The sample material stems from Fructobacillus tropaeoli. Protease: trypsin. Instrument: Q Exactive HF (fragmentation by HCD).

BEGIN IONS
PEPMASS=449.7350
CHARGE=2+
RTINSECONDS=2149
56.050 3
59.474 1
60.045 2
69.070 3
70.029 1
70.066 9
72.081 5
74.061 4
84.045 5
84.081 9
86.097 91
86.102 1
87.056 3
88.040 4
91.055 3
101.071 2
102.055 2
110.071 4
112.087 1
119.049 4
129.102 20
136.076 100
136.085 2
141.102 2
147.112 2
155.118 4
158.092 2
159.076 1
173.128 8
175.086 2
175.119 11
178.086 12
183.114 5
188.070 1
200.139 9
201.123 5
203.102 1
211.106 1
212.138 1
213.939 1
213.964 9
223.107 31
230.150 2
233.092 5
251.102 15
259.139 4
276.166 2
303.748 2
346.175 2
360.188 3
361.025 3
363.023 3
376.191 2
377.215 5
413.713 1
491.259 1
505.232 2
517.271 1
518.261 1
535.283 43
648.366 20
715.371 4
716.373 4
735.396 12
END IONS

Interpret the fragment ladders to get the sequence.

Neutral mass 897.455 Da (precursor m/z 449.7350, 2+).

y series read C-terminus first; origin at water plus a proton (19.018):
y1 175.119: +156.101 = R
y2 276.166: +101.047 = T
y3 377.215: +101.049 = T
y5 535.283: +158.068 = a gap (could be A + S, or G + T, in either order)
y6 648.366: +113.083 = L/I
y7 735.396: +87.030 = S
What remains between the final y ion and the whole peptide (MH+)? 163.07 = Y

Reading, N- to C-terminus: YSL[gap 158.068]TTR (unresolved stretches are given as masses). Read L as L or I.

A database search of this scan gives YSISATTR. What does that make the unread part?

- SA: calculated 158.069, observed 158.068
Calculated mass 897.456 Da; observed 897.455 Da.

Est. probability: 0.99
Fragment assignments: 136.076 (imm. Y), 86.097 (imm. L/I), 535.283 (y_5), 223.107 (a_2), 648.366 (y_6), 251.102 (b_2), 735.396 (y_7), 175.119 (y_1), 173.128 (int. SI-CO), 183.114 (int. SI-H2O), 233.092 (b_2-H2O), 377.215 (y_3), 201.123 (int. SI), 74.061 (imm. T), 259.139 (y_2-NH3), 360.188 (y_3-NH3), 60.045 (imm. S), 276.166 (y_2), 158.092 (y_1-NH3), 346.175 (b_3-H2O), 159.076 (int. SA), 518.261 (y_5-NH3), 517.271 (y_5-H2O), 112.087 (imm. R-NH3), 203.102 (int. TT)